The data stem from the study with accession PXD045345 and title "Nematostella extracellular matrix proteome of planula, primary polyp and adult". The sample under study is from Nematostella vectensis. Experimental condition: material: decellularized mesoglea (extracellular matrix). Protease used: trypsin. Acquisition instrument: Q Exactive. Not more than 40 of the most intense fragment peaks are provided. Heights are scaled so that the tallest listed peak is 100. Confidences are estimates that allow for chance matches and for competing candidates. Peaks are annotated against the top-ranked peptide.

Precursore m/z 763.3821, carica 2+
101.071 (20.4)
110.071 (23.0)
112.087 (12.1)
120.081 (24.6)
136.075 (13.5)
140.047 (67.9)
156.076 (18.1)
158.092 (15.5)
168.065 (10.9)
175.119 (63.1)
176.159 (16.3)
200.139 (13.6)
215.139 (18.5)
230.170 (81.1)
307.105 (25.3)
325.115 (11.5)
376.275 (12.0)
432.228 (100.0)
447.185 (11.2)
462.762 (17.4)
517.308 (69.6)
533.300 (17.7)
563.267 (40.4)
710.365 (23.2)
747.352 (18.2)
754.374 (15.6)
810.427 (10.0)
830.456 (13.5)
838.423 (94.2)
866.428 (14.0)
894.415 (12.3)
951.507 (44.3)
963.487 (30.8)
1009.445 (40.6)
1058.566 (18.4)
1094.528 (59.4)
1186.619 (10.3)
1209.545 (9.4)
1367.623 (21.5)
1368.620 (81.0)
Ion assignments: 175.119: y1 +R | 517.308: y4 +QTL | 866.428: y7 +SFD | 963.487: y8 +P | 1094.528: y9 +M | 1209.545: y10 +D | 432.228: b2 +(+229.16)-SD | 563.267: b3 +M | 747.352: b5 +PS | 894.415: b6 +F | 1009.445: b7 +D | 158.092: y1-17 | 754.374: precursor-18^2+ | 215.139: internal TL | 447.185: internal PSFD | 101.071: immonium Q | 112.087: immonium R-17 | 120.081: immonium F | 230.170: whole tag
Top candidate: (+229.16)-SDMPSFDQTLR
Confidence: 0.99
Chemical formula: C62[13C]4H105N16[15N]O22S; Precursor error: +3.3 ppm; Share of listed intensity explained: 54%; Bond coverage: 8 of 10; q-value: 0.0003; Residues the ladder does not order: Q8-L10